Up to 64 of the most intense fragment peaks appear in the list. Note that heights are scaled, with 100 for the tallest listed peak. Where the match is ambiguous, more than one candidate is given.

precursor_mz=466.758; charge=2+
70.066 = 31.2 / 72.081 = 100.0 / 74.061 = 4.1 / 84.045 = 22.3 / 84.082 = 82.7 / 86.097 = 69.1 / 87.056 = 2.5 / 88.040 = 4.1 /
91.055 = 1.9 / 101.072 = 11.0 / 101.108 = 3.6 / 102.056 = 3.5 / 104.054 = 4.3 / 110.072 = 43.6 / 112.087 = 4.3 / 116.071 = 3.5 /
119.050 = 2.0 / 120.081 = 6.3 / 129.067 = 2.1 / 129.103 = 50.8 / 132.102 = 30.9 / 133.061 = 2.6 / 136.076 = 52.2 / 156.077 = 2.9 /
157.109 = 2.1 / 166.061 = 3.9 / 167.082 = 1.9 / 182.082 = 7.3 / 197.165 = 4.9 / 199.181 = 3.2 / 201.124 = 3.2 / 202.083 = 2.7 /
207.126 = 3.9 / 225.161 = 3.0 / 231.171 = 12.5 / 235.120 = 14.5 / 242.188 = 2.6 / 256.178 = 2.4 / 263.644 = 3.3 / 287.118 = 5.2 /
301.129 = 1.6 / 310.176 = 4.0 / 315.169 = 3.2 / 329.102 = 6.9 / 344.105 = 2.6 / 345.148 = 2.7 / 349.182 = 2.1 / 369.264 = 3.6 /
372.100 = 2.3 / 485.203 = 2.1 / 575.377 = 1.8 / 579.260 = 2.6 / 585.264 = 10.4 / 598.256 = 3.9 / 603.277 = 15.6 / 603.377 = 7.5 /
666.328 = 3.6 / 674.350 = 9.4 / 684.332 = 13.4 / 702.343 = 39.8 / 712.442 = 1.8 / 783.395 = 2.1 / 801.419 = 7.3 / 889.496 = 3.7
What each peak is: y1 +L 132.10, y2 +V 231.17, b3 +KAD 315.17, b7 603.28, b8 +V 702.34, b9 +V 801.42, b7-H2O 585.26, b8-H2O 684.33, b9-H2O 783.40, a1 101.11, a8 674.35, int. GSG 202.08, immonium V 72.08, immonium K-NH3 84.08, immonium L/I 86.10, immonium D 88.04
Candidates:
  KADGSGSVVL (confidence 90%)
Modified residues: none; Intensity explained: 53%; Organism: Homo sapiens; Measured neutral mass: 931.501 Da; Residues the ladder does not order: K1-D3, G4-S7

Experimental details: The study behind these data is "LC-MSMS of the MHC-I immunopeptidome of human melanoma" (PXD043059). Taxonomy: Homo sapiens. Sample conditions: extract: MHC class I immunoprecipitated peptides. Which protease was used? None; the peptides were measured undigested. MS used: orbitrap.